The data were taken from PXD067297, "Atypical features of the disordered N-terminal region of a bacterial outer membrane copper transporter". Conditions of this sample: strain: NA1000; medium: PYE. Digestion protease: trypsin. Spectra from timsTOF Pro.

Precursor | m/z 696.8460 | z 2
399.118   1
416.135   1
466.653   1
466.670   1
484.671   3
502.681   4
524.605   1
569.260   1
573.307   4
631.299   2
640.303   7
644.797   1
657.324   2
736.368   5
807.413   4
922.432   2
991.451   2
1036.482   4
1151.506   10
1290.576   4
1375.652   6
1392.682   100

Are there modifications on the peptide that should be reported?
None to report.

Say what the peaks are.
573.307,y5+
736.368,y6+ +Y
807.413,y7+ +A
922.432,y8+ +D
1036.482,y9+ +N
1151.506,y10+ +D
640.303,y11++ +K
657.324,b6+
991.451,b9+ +YGN
631.299,y11-H2O++
569.260,b5-NH3+
1392.682,p+

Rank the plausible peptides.
IKDNDAYGNVQR - secure

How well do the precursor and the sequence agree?
The deviation from the calculated m/z of 696.8469 is -1.4 ppm.

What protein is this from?
Zinc metalloprotease (CCNA_03619, A0A0H3CCN8), residues 461 to 472.

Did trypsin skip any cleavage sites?
Number missed: 1, directly after K2.

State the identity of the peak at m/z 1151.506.
The signal at m/z 1151.506 corresponds to y10+, namely the last 10 residues (DNDAYGNVQR), charge 1+.